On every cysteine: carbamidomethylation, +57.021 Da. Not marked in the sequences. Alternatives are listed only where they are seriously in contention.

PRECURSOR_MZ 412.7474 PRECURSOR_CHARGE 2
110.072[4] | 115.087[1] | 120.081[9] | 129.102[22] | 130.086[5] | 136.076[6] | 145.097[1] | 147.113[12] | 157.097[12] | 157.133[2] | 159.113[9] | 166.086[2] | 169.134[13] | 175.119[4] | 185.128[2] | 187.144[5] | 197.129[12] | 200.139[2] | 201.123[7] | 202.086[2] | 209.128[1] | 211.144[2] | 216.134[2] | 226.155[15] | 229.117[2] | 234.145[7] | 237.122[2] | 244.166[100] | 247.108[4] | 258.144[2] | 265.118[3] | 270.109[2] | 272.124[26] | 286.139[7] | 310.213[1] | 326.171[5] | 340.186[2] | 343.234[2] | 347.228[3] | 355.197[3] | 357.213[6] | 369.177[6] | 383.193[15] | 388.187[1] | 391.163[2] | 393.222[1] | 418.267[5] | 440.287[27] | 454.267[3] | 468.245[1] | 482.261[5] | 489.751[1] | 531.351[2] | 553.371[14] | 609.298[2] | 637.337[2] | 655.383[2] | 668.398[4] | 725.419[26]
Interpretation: VGDIPVPK
Estimated probability: 0.99
PTMs: none
Calculated monoisotopic mass: 823.4804 Da
Explained intensity: 76%
Cleavages seen: 7 of 7
Measured neutral mass: 823.480 Da
Peak labels: 129.102 a2 | 130.086 y1-NH3 | 147.113 y1 | 157.097 b2 | 169.134 internal-PV-CO | 197.129 internal-PV | 201.123 internal-DI-CO | 211.144 internal-IP | 226.155 y2-H2O | 229.117 internal-DI | 244.166 y2 | 272.124 b3 | 286.139 internal-GDI | 310.213 internal-IPV | 326.171 internal-DIP | 343.234 y3 | 383.193 internal-GDIP | 440.287 y4 | 454.267 a5 | 482.261 b5 | 553.371 y5 | 668.398 y6 | 725.419 y7

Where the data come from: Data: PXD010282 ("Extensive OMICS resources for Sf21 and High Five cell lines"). Organisms in this study: Spodoptera frugiperda and Trichoplusia ni. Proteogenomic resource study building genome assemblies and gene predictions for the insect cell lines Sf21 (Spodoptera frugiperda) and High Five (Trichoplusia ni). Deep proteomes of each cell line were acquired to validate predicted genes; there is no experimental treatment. The protein sample was treated with trypsin for digestion. Multiply charged fragments may be listed at their singly charged m/z, since the data were charge-deconvoluted.